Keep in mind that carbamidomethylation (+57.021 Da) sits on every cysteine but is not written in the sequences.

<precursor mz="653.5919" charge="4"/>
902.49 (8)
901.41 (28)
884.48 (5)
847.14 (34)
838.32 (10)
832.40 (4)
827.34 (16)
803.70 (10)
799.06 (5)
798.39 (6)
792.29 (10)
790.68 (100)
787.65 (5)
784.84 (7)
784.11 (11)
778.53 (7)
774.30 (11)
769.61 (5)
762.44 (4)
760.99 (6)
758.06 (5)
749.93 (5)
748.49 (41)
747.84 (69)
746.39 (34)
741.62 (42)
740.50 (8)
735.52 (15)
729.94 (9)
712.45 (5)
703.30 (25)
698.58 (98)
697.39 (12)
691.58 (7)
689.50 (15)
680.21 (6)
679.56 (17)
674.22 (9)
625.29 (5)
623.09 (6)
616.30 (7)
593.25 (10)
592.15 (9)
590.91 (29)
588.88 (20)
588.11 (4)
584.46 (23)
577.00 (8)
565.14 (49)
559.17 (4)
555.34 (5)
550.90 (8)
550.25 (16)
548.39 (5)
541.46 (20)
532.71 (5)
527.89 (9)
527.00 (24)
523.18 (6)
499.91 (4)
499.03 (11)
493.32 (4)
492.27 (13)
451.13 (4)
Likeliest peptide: EIFDSRGNPTVEVDLFTAKGLFR, high
Mass error: -2.2 ppm; Explained intensity: 49%; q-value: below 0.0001; Protein's organism: Bos taurus; Residues the ladder does not order: E1-I2, S5-N8, E12-V13, D14-F16, T17-K19, G20-R23
Fragment assignments:
492.27 y4
493.32 y4 iso1
565.14 y15+++
584.46 y10++
698.58 y12++
703.30 y19+++
741.62 y20+++
747.84 y13++
790.68 y21+++
792.29 y7
798.39 y14++
847.14 y15++
901.41 b8-H2O or b16-H2O++

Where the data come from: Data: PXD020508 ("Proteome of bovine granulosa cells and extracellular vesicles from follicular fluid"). In terms of species, the sample is from Bos taurus. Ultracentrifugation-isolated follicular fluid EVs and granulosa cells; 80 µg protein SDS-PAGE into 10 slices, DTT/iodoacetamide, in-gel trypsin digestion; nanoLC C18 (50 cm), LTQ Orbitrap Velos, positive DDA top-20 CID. Conditions of this sample: material: granulosa cells; setting: small antral follicles 3-6 mm; extract: SDS-PAGE 10 bands, in-gel trypsin digest. Proteins were cut into peptides with trypsin. The mass spectrometer used for acquisition was LTQ Orbitrap Velos. Fragment tolerance: 0.5 m/z.